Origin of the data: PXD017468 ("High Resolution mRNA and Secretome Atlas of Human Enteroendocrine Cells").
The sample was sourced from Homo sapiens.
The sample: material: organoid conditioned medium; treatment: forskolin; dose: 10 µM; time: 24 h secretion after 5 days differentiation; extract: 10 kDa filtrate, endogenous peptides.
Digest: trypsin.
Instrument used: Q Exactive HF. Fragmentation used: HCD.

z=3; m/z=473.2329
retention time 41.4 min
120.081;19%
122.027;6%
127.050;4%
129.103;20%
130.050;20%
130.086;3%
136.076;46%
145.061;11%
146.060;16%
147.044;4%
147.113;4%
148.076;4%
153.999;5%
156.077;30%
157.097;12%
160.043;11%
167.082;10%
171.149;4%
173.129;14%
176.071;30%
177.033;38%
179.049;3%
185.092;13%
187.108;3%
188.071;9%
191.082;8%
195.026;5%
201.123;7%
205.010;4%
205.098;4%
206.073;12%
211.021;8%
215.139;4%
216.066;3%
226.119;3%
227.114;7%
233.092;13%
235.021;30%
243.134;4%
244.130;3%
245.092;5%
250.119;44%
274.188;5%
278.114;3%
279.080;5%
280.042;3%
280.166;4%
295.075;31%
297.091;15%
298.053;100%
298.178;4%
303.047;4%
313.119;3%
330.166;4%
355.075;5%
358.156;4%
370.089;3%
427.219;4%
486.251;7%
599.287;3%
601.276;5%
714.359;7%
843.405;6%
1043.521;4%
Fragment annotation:
m/z 156.077: y1 +H
m/z 227.114: y2 +A
m/z 358.156: y3 +M
m/z 486.251: y4 +K
m/z 601.276: y5 +D
m/z 714.359: y6 +L
m/z 843.405: y7 +E
m/z 1043.521: y9 +SL
m/z 278.114: b2 +NY
m/z 250.119: a2
m/z 280.166: PSL-H2O internal
m/z 298.178: PSL internal
m/z 330.166: SLE internal
m/z 427.219: PSLE internal
m/z 136.076: Y immonium
Match: NYPSLELDKMAH, probability 99%
PTMs: none
Molecular formula: C62H96N16O20S
Theoretical neutral mass: 1416.6708 Da
Error: +4.3 ppm
Cleavages seen: 9 of 11
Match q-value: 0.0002
Organism: Homo sapiens